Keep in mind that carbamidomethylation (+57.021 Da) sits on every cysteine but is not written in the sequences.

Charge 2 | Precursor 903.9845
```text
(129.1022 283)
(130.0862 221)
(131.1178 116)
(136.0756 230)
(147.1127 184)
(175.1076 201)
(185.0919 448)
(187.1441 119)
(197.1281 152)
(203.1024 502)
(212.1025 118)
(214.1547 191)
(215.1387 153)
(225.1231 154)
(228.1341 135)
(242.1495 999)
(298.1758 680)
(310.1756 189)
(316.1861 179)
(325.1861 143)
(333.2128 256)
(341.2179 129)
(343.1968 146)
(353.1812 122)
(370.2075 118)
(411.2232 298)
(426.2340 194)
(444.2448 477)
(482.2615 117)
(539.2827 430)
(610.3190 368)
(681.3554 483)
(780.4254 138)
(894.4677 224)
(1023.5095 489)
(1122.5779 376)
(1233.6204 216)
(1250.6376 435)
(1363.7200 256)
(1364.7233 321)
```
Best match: TTLQIQVENVAAGATYK (99%)
Modifications: none; Cleavages seen: 15 of 16; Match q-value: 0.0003
Matched peaks:
  129.1022 y1-18
  130.0862 y1-17
  136.0756 immonium Y
  147.1127 y1
  175.1076 a2
  185.0919 b2-18
  187.1441 internal TL-28
  197.1281 internal TL-18
  203.1024 b2
  214.1547 internal LQ-28
  215.1387 internal TL
  228.1341 internal QV
  242.1495 internal LQ
  298.1758 b3-18
  310.1756 y2
  316.1861 b3
  325.1861 internal TLQ-18
  341.2179 internal IQV
  343.1968 internal TLQ
  370.2075 internal QIQ
  411.2232 y3
  426.2340 b4-18
  444.2448 b4
  482.2615 y4
  539.2827 y5
  610.3190 y6
  681.3554 y7
  780.4254 y8
  894.4677 y9
  1023.5095 y10
  1122.5779 y11
  1233.6204 y12-17
  1250.6376 y12
  1363.7200 y13
  1364.7233 y13+i

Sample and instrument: Proteins were cut into peptides with trypsin. Tandem mass spectra were obtained on Q Exactive by means of HCD fragmentation.